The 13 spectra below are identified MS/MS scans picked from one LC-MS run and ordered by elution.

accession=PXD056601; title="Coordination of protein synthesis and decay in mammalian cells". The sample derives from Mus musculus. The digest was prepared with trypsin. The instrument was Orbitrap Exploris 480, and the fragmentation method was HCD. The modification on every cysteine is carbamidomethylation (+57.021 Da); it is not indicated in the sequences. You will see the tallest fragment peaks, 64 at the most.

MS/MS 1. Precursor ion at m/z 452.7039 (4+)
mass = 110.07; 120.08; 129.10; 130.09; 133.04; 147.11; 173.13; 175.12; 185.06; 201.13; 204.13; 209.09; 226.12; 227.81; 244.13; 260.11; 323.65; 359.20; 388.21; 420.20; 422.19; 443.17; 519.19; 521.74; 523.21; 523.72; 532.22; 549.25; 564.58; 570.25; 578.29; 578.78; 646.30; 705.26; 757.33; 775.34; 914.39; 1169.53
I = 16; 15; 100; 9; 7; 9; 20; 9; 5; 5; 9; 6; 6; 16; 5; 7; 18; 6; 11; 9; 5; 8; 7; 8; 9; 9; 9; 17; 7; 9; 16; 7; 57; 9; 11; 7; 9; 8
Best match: VCDKDGETKEPGCQGK (90%)
Mods: only the fixed ones
Calculated mass: 1806.7876 Da
Share of listed intensity explained: 58%
Neutral mass: 1806.786 Da
Assigned peaks: 147.11: y1 +K, 204.13: y2 +G, 549.25: y5 +GCQ, 646.30: y6 +P, 323.65: y6 2+, 775.34: y7 +E, 570.25: y15 3+, 260.11: b2 +VC, 129.10: y1-H2O, 130.09: y1-NH3, 532.22: y5-NH3, 757.33: y7-H2O, 359.20: internal ETK, 443.17: internal PGCQ, 519.19: internal CDKD, 133.04: C(cam) immonium

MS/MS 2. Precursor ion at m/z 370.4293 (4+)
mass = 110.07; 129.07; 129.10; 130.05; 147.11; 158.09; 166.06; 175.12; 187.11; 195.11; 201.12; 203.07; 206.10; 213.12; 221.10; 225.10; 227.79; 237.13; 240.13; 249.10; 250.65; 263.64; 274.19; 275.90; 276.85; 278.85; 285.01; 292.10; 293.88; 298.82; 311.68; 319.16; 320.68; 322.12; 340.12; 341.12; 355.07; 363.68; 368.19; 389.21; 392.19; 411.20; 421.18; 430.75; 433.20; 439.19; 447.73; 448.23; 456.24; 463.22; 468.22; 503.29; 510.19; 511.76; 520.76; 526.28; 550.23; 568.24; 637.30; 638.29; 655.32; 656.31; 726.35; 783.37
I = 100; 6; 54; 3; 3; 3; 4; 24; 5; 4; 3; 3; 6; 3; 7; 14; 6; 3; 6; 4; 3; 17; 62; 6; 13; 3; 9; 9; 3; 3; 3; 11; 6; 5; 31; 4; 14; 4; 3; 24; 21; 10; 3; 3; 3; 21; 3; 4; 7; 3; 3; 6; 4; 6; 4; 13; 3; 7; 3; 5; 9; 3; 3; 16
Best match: HSDVEKGAEHDVR (99%)
Mods: none
Calculated mass: 1477.6910 Da
Share of listed intensity explained: 68%
Neutral mass: 1477.688 Da
Assigned peaks: 175.12: y1 +R, 274.19: y2 +V, 389.21: y3 +D, 195.11: y3 2+, 526.28: y4 +H, 263.64: y4 2+, 655.32: y5 +E, 726.35: y6 +A, 363.68: y6 2+, 783.37: y7 +G, 392.19: y7 2+, 456.24: y8 2+ +K, 520.76: y9 2+ +E, 225.10: b2 +HS, 340.12: b3 +D, 439.19: b4 +V, 568.24: b5 +E, 158.09: y1-NH3, 637.30: y5-H2O, 638.29: y5-NH3, 319.16: y5-H2O 2+, 447.73: y8-NH3 2+, 511.76: y9-H2O 2+, 322.12: b3-H2O, 421.18: b4-H2O, 550.23: b5-H2O, 468.22: b9-H2O 2+, 411.20: a4, 129.07: internal GA, 203.07: internal SD, 110.07: H immonium

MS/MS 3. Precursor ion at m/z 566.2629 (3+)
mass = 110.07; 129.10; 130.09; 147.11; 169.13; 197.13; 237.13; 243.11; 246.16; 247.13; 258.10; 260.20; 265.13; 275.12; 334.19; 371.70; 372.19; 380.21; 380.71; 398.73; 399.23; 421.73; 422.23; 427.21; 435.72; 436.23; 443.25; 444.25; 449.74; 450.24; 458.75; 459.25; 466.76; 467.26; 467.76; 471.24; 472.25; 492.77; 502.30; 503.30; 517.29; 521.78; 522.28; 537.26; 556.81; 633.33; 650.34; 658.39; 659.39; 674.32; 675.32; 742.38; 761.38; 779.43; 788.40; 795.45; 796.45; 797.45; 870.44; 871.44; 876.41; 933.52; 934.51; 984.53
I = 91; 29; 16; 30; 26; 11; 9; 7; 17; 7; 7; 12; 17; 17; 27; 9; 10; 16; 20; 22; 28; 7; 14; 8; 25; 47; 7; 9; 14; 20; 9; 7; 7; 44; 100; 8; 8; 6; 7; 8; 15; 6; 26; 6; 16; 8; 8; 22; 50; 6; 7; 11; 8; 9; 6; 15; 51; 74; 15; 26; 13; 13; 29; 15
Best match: QSSSSGSSIDQGSKDAR (90%)
Mods: none
Calculated mass: 1695.7660 Da
Share of listed intensity explained: 5%
Neutral mass: 1695.767 Da
Assigned peaks: 246.16: y2 +AR, 633.33: y6, 761.38: y7 +Q, 876.41: y8 +D, 472.25: y4-NH3, 372.19: y7-H2O 2+

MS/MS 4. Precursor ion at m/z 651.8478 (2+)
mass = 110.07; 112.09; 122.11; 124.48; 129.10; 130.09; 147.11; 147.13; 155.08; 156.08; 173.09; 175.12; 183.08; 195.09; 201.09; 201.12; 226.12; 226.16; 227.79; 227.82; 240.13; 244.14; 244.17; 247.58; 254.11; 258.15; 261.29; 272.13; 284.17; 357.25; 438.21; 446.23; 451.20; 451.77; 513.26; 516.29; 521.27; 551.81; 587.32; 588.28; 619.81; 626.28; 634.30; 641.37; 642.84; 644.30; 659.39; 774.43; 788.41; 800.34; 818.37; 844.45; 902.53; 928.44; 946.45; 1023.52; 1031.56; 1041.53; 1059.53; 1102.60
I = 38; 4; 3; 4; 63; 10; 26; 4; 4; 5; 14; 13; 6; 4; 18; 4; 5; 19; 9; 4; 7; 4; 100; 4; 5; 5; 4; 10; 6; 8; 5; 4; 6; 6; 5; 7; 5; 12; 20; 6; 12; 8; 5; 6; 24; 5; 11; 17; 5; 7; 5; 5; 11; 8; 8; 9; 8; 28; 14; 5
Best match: EAAEKDSSKLPK (99%)
Mods: none
Calculated mass: 1301.6827 Da
Share of listed intensity explained: 71%
Neutral mass: 1301.681 Da
Assigned peaks: 147.11: y1 +K, 244.17: y2 +P, 357.25: y3 +L, 774.43: y7, 902.53: y8 +K, 451.77: y8 2+, 1031.56: y9 +E, 516.29: y9 2+, 1102.60: y10 +A, 551.81: y10 2+, 587.32: y11 2+ +A, 201.09: b2 +EA, 272.13: b3 +A, 644.30: b6 +EKD, 818.37: b8 +SS, 946.45: b9 +K, 1059.53: b10 +L, 129.10: y1-H2O, 130.09: y1-NH3, 226.16: y2-H2O, 183.08: b2-H2O, 254.11: b3-H2O, 626.28: b6-H2O, 800.34: b8-H2O, 928.44: b9-H2O, 1041.53: b10-H2O, 521.27: b10-H2O 2+, 173.09: a2, 642.84: p-H2O 2+, 240.13: internal EK-H2O, 258.15: internal EK

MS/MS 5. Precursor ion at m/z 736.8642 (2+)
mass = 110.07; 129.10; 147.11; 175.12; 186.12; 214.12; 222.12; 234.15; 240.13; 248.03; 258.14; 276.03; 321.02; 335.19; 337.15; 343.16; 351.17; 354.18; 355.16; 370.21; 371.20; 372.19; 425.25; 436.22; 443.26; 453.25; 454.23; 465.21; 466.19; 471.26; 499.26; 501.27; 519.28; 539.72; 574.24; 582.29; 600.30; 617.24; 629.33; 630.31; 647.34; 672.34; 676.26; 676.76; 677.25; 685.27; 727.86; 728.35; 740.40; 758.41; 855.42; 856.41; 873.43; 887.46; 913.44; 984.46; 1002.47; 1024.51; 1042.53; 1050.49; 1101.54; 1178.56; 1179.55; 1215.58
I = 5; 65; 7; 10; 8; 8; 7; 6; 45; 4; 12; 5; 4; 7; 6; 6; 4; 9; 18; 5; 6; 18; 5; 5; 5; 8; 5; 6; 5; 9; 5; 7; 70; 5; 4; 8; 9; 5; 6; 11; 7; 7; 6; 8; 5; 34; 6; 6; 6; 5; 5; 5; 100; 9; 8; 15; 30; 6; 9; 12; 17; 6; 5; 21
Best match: EKNVEPEQPSTSK (99%)
Mods: none
Calculated mass: 1471.7155 Da
Share of listed intensity explained: 71%
Neutral mass: 1471.714 Da
Assigned peaks: 147.11: y1 +K, 234.15: y2 +S, 335.19: y3 +T, 519.28: y5 +PS, 647.34: y6 +Q, 873.43: y8 +PE, 1002.47: y9 +E, 1101.54: y10 +V, 1215.58: y11 +N, 672.34: y12 2+ +K, 258.14: b2 +EK, 372.19: b3 +N, 471.26: b4 +V, 600.30: b5 +E, 129.10: y1-H2O, 501.27: y5-H2O, 630.31: y6-NH3, 855.42: y8-H2O, 984.46: y9-H2O, 240.13: b2-H2O, 354.18: b3-H2O, 355.16: b3-NH3, 453.25: b4-H2O, 454.23: b4-NH3, 582.29: b5-H2O, 443.26: a4, 727.86: p-H2O 2+, 728.35: p-NH3 2+, 186.12: internal NV-CO, 214.12: internal NV, 343.16: internal NVE

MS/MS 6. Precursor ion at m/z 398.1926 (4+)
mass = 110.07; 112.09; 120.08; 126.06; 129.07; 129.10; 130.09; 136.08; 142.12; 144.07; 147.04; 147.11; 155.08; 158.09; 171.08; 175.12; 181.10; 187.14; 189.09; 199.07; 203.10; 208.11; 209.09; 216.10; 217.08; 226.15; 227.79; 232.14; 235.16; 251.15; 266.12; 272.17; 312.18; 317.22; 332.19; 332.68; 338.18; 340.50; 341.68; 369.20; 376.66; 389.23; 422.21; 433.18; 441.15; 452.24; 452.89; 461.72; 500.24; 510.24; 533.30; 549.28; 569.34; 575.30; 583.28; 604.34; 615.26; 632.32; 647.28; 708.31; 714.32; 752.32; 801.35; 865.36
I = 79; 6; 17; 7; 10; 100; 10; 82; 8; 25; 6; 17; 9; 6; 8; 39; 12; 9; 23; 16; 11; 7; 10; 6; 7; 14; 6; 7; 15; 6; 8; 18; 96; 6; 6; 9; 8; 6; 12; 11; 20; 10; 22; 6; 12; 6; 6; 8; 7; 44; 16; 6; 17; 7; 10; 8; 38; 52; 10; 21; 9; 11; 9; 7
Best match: DTEPKPGLHGMDHR (99%)
Mods: none
Calculated mass: 1588.7416 Da
Share of listed intensity explained: 38%
Neutral mass: 1588.741 Da
Assigned peaks: 175.12: y1 +R, 312.18: y2 +H, 615.26: y5 +GMD, 752.32: y6 +H, 376.66: y6 2+, 461.72: y8 2+ +GL, 510.24: y9 2+ +P, 340.50: y9 3+, 217.08: b2 +DT, 708.31: b13 2+, 158.09: y1-NH3, 199.07: b2-H2O, 189.09: a2, 441.15: internal HGMD, 110.07: H immonium, 112.09: R-NH3 immonium

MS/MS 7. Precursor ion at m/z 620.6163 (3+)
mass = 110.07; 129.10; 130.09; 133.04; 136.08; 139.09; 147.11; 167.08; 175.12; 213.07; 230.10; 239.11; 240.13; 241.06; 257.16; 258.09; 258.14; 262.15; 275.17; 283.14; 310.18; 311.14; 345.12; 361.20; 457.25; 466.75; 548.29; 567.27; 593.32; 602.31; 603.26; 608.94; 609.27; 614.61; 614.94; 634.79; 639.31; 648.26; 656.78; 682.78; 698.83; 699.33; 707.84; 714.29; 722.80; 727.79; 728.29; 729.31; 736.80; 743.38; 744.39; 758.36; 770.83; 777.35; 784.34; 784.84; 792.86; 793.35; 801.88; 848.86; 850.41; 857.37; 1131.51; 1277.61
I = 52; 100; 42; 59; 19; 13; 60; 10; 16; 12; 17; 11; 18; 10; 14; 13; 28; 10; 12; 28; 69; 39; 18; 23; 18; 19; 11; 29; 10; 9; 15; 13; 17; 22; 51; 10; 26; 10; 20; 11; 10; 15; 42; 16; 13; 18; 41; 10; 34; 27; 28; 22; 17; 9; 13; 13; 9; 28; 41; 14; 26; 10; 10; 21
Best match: CPSTHSEELRDCIQK (99%)
Mods: only the fixed ones
Calculated mass: 1858.8302 Da
Share of listed intensity explained: 62%
Neutral mass: 1858.827 Da
Assigned peaks: 147.11: y1 +K, 275.17: y2 +Q, 548.29: y4 +CI, 466.75: y7 2+ +LRD, 1277.61: y10 +SEE, 639.31: y10 2+, 707.84: y11 2+ +H, 758.36: y12 2+ +T, 801.88: y13 2+ +S, 850.41: y14 2+ +P, 567.27: y14 3+, 258.09: b2 +CP, 345.12: b3 +S, 656.78: b11 2+, 736.80: b12 2+ +C, 857.37: b14 2+ +IQ, 129.10: y1-H2O, 130.09: y1-NH3, 257.16: y2-H2O, 258.14: y2-NH3, 698.83: y11-H2O 2+, 699.33: y11-NH3 2+, 648.26: b11-NH3 2+, 727.79: b12-H2O 2+, 728.29: b12-NH3 2+, 848.86: b14-NH3 2+, 133.04: a1, 230.10: a2, 614.61: p-H2O 3+, 614.94: p-NH3 3+, 239.11: internal TH, 110.07: H immonium

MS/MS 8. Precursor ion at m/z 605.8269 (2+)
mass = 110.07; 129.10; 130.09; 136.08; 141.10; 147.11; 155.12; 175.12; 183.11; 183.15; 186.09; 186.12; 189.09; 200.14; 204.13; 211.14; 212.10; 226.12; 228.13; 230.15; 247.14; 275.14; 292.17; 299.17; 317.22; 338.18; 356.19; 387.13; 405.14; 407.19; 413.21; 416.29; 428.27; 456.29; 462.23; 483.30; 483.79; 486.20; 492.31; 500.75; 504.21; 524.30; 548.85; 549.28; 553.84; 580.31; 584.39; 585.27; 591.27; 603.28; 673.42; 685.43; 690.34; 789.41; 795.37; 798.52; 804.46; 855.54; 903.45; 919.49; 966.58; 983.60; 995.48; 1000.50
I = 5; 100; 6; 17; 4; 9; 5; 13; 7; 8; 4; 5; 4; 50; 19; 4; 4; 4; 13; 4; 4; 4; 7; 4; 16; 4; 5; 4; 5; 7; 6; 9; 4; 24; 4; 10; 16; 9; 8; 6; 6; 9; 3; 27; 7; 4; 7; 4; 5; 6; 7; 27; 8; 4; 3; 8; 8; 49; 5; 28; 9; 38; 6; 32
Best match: YKDMGTVVLGK (99%)
Mods: none
Calculated mass: 1209.6427 Da
Share of listed intensity explained: 34%
Neutral mass: 1209.639 Da
Assigned peaks: 147.11: y1 +K, 204.13: y2 +G, 317.22: y3 +L, 416.29: y4 +V, 673.42: y7 +GTV, 804.46: y8 +M, 919.49: y9 +D, 524.30: y10 2+ +K, 292.17: b2 +YK, 407.19: b3 +D, 795.37: b7, 129.10: y1-H2O, 130.09: y1-NH3, 186.12: y2-H2O, 275.14: b2-NH3, 136.08: Y immonium
Likely co-fragmented peptide: LPPNVVEESAR, 2+, precursor 605.82. Ions: 175.12: y1, 211.14: b2, 462.23: y4, 591.27: y5, 690.34: y6, 789.41: y7, 903.45: y8, 1000.50: y9

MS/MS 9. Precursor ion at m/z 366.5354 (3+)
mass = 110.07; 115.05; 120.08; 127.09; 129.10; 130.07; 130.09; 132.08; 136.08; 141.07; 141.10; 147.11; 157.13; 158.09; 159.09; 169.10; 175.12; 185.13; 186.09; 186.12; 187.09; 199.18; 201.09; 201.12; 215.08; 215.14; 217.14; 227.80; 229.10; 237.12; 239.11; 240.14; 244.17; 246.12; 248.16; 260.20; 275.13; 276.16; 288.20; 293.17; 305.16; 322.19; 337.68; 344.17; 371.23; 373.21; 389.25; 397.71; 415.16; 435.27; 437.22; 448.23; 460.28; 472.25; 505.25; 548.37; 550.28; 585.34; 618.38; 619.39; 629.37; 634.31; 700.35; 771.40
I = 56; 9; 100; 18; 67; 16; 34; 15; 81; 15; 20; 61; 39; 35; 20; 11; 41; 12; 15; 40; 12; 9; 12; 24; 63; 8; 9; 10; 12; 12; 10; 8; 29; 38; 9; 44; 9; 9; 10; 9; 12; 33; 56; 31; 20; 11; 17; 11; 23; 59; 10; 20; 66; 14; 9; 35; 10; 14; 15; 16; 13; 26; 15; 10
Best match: NVLADLSHTK (99%)
Mods: none
Calculated mass: 1096.5877 Da
Share of listed intensity explained: 20%
Neutral mass: 1096.584 Da
Assigned peaks: 147.11: y1 +K, 248.16: y2 +T, 472.25: y4 +SH, 585.34: y5 +L, 293.17: y5 2+, 771.40: y7 +AD, 129.10: y1-H2O, 130.09: y1-NH3, 186.12: a2, 110.07: H immonium

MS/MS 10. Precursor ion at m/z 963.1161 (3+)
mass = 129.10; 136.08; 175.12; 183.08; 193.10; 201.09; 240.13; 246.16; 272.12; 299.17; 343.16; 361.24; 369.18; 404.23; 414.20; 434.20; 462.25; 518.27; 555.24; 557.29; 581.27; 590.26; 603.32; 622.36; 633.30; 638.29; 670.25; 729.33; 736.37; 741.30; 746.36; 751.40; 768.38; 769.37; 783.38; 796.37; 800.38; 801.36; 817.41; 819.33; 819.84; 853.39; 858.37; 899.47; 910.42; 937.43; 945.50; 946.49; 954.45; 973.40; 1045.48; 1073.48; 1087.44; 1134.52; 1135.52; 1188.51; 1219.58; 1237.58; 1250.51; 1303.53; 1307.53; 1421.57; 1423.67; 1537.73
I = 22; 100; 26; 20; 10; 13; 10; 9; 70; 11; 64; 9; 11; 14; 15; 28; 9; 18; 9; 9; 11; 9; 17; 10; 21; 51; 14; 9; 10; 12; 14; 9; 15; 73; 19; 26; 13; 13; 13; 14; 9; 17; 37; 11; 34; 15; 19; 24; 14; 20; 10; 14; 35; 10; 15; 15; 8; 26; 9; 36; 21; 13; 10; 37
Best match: (ac)-SAAAAPAAEGEDAPVPPSSEKEPEMPGPR (90%)
Mods: acetylation on the N-terminus
Calculated mass: 2886.3342 Da
Share of listed intensity explained: 31%
Neutral mass: 2886.326 Da
Assigned peaks: 175.12: y1 +R, 557.29: y5, 783.38: y7 +PE, 1537.73: y14, 769.37: y14 2+, 1237.58: y24 2+, 201.09: b2 +(ac)-SA, 272.12: b3 +A, 343.16: b4 +A, 414.20: b5 +A, 183.08: b2-H2O, 240.13: internal AAP, 369.18: internal PAAE, 555.24: internal PAAEGE

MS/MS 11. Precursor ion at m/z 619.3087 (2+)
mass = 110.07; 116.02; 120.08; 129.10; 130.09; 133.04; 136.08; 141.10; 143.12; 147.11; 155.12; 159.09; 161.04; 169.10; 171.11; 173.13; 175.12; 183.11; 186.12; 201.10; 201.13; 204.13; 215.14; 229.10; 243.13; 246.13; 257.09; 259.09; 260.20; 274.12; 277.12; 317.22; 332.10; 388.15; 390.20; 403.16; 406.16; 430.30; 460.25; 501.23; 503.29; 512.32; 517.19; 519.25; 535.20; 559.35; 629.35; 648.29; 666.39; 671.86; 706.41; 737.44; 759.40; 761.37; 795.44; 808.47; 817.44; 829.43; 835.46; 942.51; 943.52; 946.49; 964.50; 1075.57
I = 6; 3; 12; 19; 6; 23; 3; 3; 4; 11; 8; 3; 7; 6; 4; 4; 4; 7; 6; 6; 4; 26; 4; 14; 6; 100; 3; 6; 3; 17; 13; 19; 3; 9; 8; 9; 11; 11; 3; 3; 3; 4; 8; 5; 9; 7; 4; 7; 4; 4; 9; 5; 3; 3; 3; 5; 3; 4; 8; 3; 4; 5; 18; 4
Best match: CLEEFELLGK (99%)
Mods: only the fixed ones
Calculated mass: 1236.6060 Da
Share of listed intensity explained: 71%
Neutral mass: 1236.603 Da
Assigned peaks: 147.11: y1 +K, 204.13: y2 +G, 317.22: y3 +L, 430.30: y4 +L, 559.35: y5 +E, 706.41: y6 +F, 835.46: y7 +E, 964.50: y8 +E, 274.12: b2 +CL, 403.16: b3 +E, 129.10: y1-H2O, 130.09: y1-NH3, 186.12: y2-H2O, 817.44: y7-H2O, 946.49: y8-H2O, 133.04: a1, 246.13: a2, 143.12: internal LG-CO, 171.11: internal LG, 215.14: internal LE-CO, 243.13: internal LE, 259.09: internal EE, 277.12: internal EF, 388.15: internal EEF-H2O, 390.20: internal FEL, 406.16: internal EEF, 503.29: internal FELL, 519.25: internal LEEF, 535.20: internal EEFE, 120.08: F immonium

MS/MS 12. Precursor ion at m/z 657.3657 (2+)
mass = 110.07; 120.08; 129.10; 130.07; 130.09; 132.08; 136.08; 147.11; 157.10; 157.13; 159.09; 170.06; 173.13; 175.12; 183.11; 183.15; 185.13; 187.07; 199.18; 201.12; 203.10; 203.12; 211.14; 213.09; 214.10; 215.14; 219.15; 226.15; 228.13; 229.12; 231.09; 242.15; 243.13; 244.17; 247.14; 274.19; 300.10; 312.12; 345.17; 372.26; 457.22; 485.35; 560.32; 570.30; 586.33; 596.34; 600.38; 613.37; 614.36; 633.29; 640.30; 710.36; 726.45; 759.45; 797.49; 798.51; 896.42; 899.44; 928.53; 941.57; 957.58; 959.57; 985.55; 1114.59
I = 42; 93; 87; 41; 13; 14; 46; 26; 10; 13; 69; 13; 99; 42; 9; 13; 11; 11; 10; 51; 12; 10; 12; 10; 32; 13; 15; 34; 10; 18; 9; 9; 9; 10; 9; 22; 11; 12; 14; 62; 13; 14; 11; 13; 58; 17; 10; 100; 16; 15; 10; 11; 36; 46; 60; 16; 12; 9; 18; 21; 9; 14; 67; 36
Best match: WWDIIDIPKK (90%)
Mods: none
Calculated mass: 1312.7180 Da
Share of listed intensity explained: 19%
Neutral mass: 1312.717 Da
Assigned peaks: 147.11: y1 +K, 372.26: y3 +PK, 485.35: y4 +I, 600.38: y5 +D, 941.57: y8 +DII, 129.10: y1-H2O, 130.09: y1-NH3, 345.17: a2, 159.09: W immonium
Likely co-fragmented peptide: SLEGMALPLEVR, 2+, precursor 657.86. Ions: 175.12: y1, 201.12: b2, 274.19: y2, 613.37: y5, 726.45: y6, 797.49: y7, 928.53: y8, 985.55: y9, 1114.59: y10

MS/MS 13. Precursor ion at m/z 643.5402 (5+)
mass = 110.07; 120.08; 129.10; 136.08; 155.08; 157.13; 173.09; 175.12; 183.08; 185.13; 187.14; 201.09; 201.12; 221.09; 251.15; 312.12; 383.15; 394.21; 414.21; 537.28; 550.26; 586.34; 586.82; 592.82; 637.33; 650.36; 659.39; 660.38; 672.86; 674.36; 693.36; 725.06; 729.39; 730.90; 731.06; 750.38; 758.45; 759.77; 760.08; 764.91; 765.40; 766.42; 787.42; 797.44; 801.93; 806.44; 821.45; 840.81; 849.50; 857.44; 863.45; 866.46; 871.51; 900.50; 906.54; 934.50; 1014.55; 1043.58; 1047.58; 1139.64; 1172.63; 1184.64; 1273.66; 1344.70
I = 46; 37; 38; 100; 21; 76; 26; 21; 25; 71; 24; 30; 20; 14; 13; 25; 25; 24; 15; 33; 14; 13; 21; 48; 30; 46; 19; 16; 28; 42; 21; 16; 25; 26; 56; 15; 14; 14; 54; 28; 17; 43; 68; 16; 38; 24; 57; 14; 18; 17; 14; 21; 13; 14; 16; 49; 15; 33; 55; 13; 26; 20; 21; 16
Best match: YGNDSSAELSELHLAALASLKGDIVELNKR (90%)
Mods: none
Calculated mass: 3212.6677 Da
Share of listed intensity explained: 16%
Neutral mass: 3212.665 Da
Assigned peaks: 175.12: y1 +R, 659.39: y5, 758.45: y6 +V, 1043.58: y9 +GDI, 586.34: y10 2+ +K, 849.50: y16 2+, 759.77: y21 3+, 221.09: b2 +YG, 110.07: H immonium, 136.08: Y immonium